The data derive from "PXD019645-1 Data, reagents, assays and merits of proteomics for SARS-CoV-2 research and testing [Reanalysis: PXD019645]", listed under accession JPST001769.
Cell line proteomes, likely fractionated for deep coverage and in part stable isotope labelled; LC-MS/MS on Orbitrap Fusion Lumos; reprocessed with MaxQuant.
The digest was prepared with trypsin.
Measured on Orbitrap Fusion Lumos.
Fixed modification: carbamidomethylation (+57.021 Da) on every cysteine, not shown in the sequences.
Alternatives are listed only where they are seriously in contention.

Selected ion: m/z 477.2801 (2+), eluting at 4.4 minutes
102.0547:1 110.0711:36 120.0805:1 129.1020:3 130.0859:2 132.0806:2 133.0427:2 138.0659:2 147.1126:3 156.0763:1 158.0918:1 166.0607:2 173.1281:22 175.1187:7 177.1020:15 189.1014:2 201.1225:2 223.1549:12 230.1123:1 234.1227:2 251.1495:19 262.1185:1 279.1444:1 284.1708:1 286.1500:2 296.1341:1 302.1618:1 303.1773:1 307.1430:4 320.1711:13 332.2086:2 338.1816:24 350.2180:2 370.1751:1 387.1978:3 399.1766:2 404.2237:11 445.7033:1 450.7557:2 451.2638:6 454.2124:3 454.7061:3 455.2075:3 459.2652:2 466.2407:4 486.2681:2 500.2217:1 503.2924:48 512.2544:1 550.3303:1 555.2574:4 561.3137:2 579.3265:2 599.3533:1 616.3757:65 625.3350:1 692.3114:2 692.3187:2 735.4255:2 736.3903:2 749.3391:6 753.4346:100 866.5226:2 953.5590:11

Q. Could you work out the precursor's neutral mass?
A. 952.546 Da, calculated as (m/z − 1.00728) × 2.

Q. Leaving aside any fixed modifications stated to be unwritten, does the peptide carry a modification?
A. Nope.

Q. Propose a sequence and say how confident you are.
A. SIHLVTQR 0.99

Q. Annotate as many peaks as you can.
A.
m/z 753.4346: y6
m/z 616.3757: y5
m/z 503.2924: y4
m/z 110.0711: immonium H
m/z 338.1816: b3
m/z 173.1281: a2
m/z 251.1495: internal IH
m/z 320.1711: b3-H2O
m/z 223.1549: internal IH-CO
m/z 404.2237: y3
m/z 175.1187: y1
m/z 451.2638: b4
m/z 387.1978: y3-NH3
m/z 350.2180: internal HLV
m/z 735.4255: y6-H2O
m/z 866.5226: y7
m/z 286.1500: y2-NH3
m/z 201.1225: b2
m/z 486.2681: y4-NH3
m/z 550.3303: b5
m/z 599.3533: y5-NH3
m/z 230.1123: internal TQ
m/z 303.1773: y2
m/z 158.0918: y1-NH3

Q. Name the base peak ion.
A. The peak at m/z 753.4346 belongs to y6, i.e. the last 6 residues (HLVTQR), charge 1+.

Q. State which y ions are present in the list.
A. y1, y2, y3, y4, y5, y6 and y7.